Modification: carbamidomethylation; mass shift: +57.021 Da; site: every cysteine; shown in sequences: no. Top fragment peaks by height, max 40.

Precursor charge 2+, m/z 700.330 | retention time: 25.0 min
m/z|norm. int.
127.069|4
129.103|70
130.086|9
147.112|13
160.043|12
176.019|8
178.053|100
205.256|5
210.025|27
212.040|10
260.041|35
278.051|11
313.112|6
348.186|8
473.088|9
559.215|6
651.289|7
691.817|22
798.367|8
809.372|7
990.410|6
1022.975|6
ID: KLDNMFTSDSNK, 90%
PTMs: none
Theoretical neutral mass: 1398.6449 Da
Share of listed intensity explained: 35%
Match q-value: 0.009
Source protein: Nuclear pore complex protein DDB_G0274915 (DDB_G0274915, Q555D2)
Protein positions: 612-623
Taxon: Dictyostelium discoideum
Order taken from the database: K1-M5, T7-D9, S10-N11
Annotated peaks: 147.112 y1 +K, 348.186 y3 +SN, 651.289 y6 +TSD, 798.367 y7 +F, 129.103 y1-H2O, 130.086 y1-NH3, 691.817 precursor-NH3++

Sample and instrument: This one is from Dictyostelium discoideum. The sample: strain: AX3; genotype: wild type; treatment: immunoprecipitation with anti-O-Ser-fucose antibody; extract: anti-FOS immunoprecipitate. Enzyme: trypsin. Measured on Q Exactive Plus (HCD).